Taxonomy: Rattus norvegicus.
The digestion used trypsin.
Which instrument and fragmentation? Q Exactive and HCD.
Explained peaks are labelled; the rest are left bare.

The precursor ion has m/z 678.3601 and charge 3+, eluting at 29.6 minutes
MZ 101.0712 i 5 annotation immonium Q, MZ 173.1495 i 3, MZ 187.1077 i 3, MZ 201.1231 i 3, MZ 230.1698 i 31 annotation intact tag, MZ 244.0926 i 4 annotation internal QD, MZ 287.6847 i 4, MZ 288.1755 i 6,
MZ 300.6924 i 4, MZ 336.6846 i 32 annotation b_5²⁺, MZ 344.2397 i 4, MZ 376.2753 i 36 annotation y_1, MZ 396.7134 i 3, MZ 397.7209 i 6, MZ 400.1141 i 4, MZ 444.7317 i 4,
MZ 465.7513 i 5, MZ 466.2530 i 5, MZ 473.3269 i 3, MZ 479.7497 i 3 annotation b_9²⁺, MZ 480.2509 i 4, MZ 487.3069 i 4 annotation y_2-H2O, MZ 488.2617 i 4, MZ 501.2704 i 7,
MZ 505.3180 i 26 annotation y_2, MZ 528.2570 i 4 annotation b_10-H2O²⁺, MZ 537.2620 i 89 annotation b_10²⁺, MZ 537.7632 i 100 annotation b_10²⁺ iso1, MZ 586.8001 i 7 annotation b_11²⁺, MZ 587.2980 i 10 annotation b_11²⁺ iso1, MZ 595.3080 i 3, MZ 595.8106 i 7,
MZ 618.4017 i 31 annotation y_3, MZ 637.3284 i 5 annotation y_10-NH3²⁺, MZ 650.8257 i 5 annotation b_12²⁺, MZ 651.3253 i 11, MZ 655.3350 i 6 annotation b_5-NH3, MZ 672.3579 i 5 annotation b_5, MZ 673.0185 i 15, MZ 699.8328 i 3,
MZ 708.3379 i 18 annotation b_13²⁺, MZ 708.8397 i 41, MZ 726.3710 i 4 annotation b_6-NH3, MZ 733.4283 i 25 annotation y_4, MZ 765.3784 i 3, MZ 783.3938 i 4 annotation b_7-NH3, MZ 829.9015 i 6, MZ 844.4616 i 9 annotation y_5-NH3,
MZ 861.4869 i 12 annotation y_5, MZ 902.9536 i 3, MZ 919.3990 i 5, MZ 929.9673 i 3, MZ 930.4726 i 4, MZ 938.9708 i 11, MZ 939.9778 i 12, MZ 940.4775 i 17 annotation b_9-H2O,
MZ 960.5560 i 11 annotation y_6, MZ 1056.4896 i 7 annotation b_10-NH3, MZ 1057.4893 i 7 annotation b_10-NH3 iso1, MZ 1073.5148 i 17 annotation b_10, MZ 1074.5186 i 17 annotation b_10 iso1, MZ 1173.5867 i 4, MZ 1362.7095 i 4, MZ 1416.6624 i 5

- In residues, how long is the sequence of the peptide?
  The peptide has 16 residues.

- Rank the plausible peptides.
  - (+229.16)-GGRGDAGSADVQDLEK(+229.16)	99%

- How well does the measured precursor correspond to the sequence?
  The calculated value is m/z 678.3603, and the resulting error is -0.3 ppm.